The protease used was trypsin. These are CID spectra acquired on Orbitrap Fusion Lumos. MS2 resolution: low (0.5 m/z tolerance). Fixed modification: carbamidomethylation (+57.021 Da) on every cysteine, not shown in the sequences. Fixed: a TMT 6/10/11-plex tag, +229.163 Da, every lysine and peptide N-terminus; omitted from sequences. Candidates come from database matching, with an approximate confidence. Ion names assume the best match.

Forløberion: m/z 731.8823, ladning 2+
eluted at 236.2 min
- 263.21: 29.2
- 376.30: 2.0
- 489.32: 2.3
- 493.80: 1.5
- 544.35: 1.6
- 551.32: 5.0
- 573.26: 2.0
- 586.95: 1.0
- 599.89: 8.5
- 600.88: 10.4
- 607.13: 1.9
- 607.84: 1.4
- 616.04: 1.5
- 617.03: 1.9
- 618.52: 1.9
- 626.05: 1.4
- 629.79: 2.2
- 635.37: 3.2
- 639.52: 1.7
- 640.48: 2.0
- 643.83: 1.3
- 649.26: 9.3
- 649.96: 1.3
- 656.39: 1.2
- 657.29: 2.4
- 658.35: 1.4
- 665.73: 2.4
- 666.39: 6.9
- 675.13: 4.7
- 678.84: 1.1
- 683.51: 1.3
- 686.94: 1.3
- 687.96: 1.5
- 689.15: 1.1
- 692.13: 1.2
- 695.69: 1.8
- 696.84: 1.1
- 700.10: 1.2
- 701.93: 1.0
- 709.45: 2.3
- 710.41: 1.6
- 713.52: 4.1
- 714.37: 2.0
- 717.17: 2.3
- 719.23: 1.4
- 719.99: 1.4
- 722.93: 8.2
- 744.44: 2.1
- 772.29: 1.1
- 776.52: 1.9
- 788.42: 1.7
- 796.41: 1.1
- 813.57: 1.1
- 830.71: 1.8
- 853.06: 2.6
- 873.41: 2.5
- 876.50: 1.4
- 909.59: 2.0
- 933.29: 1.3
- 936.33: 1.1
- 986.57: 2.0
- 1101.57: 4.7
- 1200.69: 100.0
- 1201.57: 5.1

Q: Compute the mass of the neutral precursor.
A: Applying (m/z − 1.00728) × 2 yields 1461.750 Da.

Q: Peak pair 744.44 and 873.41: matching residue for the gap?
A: The spacing of 128.97 matches glutamate (E), whose residue mass is 129.04.

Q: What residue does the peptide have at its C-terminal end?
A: Phenylalanine (F).

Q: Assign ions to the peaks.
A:
1200.69,b9
263.21,y2
722.93,parent-H2O²⁺
1201.57,b9 M+1
1101.57,b8
873.41,b6
657.29,b4
744.44,b5
658.35,b4 M+1

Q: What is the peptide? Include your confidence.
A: ENALSELDVPF
Reliability: 99%
Lower-ranked matches: nothing close

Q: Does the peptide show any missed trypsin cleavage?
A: None were missed.

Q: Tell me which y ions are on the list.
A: y2.

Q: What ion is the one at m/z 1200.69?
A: The m/z 1200.69 peak is b9, meaning the first 9 residues (ENALSELDV), charge 1+.